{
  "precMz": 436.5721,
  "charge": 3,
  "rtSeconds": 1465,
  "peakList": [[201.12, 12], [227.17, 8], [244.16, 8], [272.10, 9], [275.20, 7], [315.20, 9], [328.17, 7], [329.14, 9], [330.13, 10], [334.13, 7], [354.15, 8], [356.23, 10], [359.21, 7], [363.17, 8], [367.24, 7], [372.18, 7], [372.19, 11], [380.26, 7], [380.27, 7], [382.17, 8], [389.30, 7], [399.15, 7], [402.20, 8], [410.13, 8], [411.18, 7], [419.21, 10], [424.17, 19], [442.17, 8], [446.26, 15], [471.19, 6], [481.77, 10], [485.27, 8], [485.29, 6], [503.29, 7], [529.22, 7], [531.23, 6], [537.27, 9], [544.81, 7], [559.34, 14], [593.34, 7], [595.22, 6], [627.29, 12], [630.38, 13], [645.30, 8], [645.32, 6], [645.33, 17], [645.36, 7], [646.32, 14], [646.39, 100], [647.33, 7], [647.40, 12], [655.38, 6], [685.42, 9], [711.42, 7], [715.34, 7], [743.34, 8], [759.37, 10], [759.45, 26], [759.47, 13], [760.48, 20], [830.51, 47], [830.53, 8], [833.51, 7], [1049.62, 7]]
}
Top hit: ASTSMAIGSNIKK, probability 90%
Formula: C54H98N16O19S; Monoisotopic mass: 1306.6915 Da; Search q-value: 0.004; Species: Candidatus Lokiarchaeum; Neutral mass: 1306.694 Da
Fragment ions: y6 at 646.39, y8 at 830.51, y7 at 759.47, internal-IGSN at 372.19, internal-NIK at 356.23, b4-H2O at 329.14, y2 at 275.20, b6-H2O at 531.23

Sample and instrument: Species of origin: Candidatus Lokiarchaeum ossiferum. Sample conditions: material: formaldehyde-crosslinked cell lysate; treatment: anti-Lokiactin antibody pull-down; extract: immunoprecipitation, on-bead digest. Enzyme: trypsin. Run on timsTOF HT.